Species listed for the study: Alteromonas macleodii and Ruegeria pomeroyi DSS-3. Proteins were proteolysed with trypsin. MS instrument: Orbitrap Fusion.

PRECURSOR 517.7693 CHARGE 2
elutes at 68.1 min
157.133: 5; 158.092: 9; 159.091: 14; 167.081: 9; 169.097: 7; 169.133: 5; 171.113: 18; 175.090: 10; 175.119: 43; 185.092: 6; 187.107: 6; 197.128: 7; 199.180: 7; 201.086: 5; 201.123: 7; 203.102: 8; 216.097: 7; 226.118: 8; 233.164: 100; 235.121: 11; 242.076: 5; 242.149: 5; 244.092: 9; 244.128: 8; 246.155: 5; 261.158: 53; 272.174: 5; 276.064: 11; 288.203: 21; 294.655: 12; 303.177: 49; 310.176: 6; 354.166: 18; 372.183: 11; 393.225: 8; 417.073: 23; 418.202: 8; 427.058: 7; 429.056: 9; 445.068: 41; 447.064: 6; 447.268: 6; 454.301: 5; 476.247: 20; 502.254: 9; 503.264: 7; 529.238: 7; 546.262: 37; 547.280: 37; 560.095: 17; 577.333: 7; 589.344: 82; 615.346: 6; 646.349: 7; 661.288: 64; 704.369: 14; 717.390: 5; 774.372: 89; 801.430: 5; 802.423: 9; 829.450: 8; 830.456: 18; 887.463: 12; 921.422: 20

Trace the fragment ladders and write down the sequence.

The precursor at m/z 517.7693, charge 2+, has a neutral mass of 1033.524 Da.

y ladder from the C-terminus, baseline water + proton = 19.018:
y1 175.119: +156.101 = R
y2 246.155: +71.036 = A
y3 303.177: +57.022 = G
y4 418.202: +115.025 = D
y5 546.262: +128.060 = Q
y6 661.288: +115.026 = D
y7 774.372: +113.084 = L/I
y8 887.463: +113.091 = L/I
Spacing between the final y ion and MH+: 147.07 = F

Record: peptide FLIDQDGAR, matched; mass 1033.519 Da, calculated. The steps do not tell L from I, so the letters chosen there are not shown by the ladders.

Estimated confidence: strong, 90%
Labelled peaks:
158.092: y_1-NH3
175.119: y_1
216.097: int. DQ-CO
233.164: a_2
244.092: int. DQ
246.155: y_2
261.158: b_2
303.177: y_3
418.202: y_4
529.238: y_5-NH3
546.262: y_5
661.288: y_6
774.372: y_7
887.463: y_8